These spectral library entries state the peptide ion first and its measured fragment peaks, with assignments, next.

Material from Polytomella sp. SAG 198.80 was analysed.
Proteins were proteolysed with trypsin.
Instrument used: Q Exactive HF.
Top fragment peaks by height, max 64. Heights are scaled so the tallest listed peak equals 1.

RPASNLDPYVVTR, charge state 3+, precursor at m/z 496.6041
[
120.081 0.02
129.102 0.02
136.076 0.02 imm(Y)
147.113 0.01
175.119 0.04 y1
233.128 0.05 internal-PY-CO
235.111 0.05
254.161 0.01 b2
259.140 0.02 y2-NH3
261.124 0.05 internal-PY
276.167 0.02 y2
297.671 0.02
325.199 0.02 b3
343.208 0.01
358.210 0.01 y3-NH3
360.192 0.06 internal-PYV
367.713 0.06 y6 2+
374.215 0.02
375.235 0.11 y3
377.694 0.02 b7 2+
394.218 0.01 b4-H2O
407.710 0.01
412.230 0.02 b4
466.276 0.03
472.202 0.02
474.304 0.27 y4
481.250 0.02
483.232 0.02
487.297 0.02
498.278 0.09 a5
508.265 0.04 b5-H2O
509.245 0.02 b5-NH3
526.273 0.54 b5
532.272 0.01
550.298 0.01
560.302 0.01
572.307 0.02
586.314 0.01
588.344 0.04
594.334 0.02
611.364 0.12 a6
617.332 0.04
621.331 0.05
637.367 0.41 y5
639.356 0.14 b6
656.381 0.03
662.397 0.06
665.372 0.04
682.405 0.08
700.361 0.03
724.390 0.02
731.392 0.05
734.420 1.00 y6
737.360 0.09 b7-NH3
748.418 0.03
754.384 0.63 b7
764.352 0.04
782.351 0.04
820.314 0.03
849.441 0.04 y7
859.427 0.03
]
Match probability: 99%

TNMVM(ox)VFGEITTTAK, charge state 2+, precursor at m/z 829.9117
[
110.071 0.03
120.080 0.08 imm(F)
129.102 0.06 y1-H2O
136.075 0.07
143.117 0.02
147.112 0.04 y1
159.091 0.02
171.112 0.03
175.118 0.06
187.143 0.06 internal-IT-CO
197.127 0.03 internal-IT-H2O
201.122 0.03 y2-NH3
215.138 0.06 internal-IT
216.097 0.32 b2
219.114 0.03 internal-VM(ox)-CO
228.133 0.05
229.118 0.03
243.133 0.03 internal-EI
247.109 0.04 internal-VM(ox)
260.196 0.03
282.179 0.03
283.141 0.03
300.153 0.04 internal-GEI
319.195 0.05 y3
329.125 0.02 b3-H2O
334.138 0.05 internal-FGE
344.180 0.03 internal-EIT
347.136 0.26 b3
351.202 0.04
378.148 0.03 internal-MVM(ox)
394.171 0.04
401.183 0.03
420.240 0.08 y4
430.190 0.03
446.202 0.07 b4
457.184 0.05
464.287 0.05
466.232 0.04
492.195 0.04
516.251 0.05
521.290 0.23 y5
535.252 0.06
580.239 0.09
593.242 0.08 b5
598.323 0.06
629.359 0.13
634.369 0.13 y6
670.304 0.08
692.315 0.14 b6
717.388 0.12
720.379 0.08
763.413 0.10 y7
778.375 0.09
786.414 0.10
820.435 0.69 y8
855.449 0.17
868.399 0.13
917.406 0.13
967.505 1.00 y9
981.472 0.15
1066.570 0.94 y10
1149.595 0.85
1213.589 0.63 y11
1248.667 0.25 y12-CH4SO
]
Match probability: 99%

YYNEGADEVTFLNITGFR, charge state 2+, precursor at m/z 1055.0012
[
120.081 0.01 imm(F)
129.102 0.01
136.076 0.05 imm(Y)
171.112 0.01
175.119 0.02 y1
201.123 0.01 internal-VT
211.300 0.03
213.159 0.01
216.099 0.01 internal-NE-CO
223.107 0.01
229.119 0.01 internal-EV
240.134 0.01
244.092 0.04 internal-NE
254.152 0.01
256.167 0.01
261.123 0.02
278.113 0.04 internal-YN
295.139 0.01
296.197 0.02
299.138 0.08 a2
301.113 0.03 internal-NEG
303.915 0.02
314.208 0.03
322.138 0.01
327.133 0.05 b2
355.124 0.02
367.233 0.02
372.153 0.03
379.209 0.04 y3
385.244 0.02
405.225 0.03
441.177 0.04 b3
447.186 0.04
450.198 0.02
461.271 0.02 internal-VTFL
480.255 0.08 y4
493.264 0.04
547.294 0.03
548.795 0.03
560.346 0.03
589.341 0.04
593.342 0.05 y5
690.354 0.06 y6-NH3
707.372 0.22 y6
735.367 0.06
761.268 0.05
802.455 0.18 y7-H2O
820.454 0.16 y7
853.384 0.08
940.416 0.31
946.467 0.16
958.487 0.10
967.527 0.18 y8
1068.578 1.00 y9
1167.648 0.62 y10
1200.575 0.14
1233.560 0.11
1271.641 0.23
1296.676 0.31 y11
1411.717 0.92 y12
1482.736 0.45 y13
1539.768 0.86 y14
1668.781 0.31
1695.750 0.37
]
Match probability: 99%

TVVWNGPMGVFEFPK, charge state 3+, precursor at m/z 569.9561
[
101.072 0.02
104.053 0.02 imm(M)
120.081 0.17 imm(F)
127.087 0.02 internal-GP-CO
129.102 0.12 y1-H2O
130.086 0.04 y1-NH3
136.076 0.03
141.102 0.02
142.110 0.03
143.118 0.02
147.113 0.09 y1
155.082 0.02 internal-GP
159.092 0.04 imm(W)
173.128 0.24 a2
175.119 0.04
183.150 0.05
185.129 0.03
187.088 0.02
187.144 0.10
201.087 0.02
201.123 0.13 b2
204.133 0.02
211.144 0.05
215.140 0.04
217.133 0.05 internal-FP-CO
218.150 0.04
226.156 0.07 y2-H2O
238.263 0.02
240.137 0.03
242.114 0.03
244.165 0.36 y2
245.129 0.05 internal-FP
249.122 0.03 internal-FE-CO
251.165 0.02
256.479 0.02
258.161 0.04 internal-VW-CO
270.108 0.12
275.208 0.04
277.119 0.09 internal-FE
286.154 0.03 internal-VW
296.162 0.03
300.191 0.03 b3
323.326 0.03
335.135 0.04
373.222 0.04 y3-H2O
383.196 0.09
391.234 0.25 y3
400.188 0.08
433.210 0.06 internal-GVFE
488.404 0.06
516.303 0.11
519.331 0.31
560.279 0.09
607.827 0.29
640.311 0.11 b6-NH3
667.344 0.63 y5
686.417 0.28
757.456 1.00
766.412 0.23 y6
823.430 0.78 y7
916.446 0.19
954.477 0.21 y8
968.551 0.32
1033.630 0.20
]
Match probability: 99%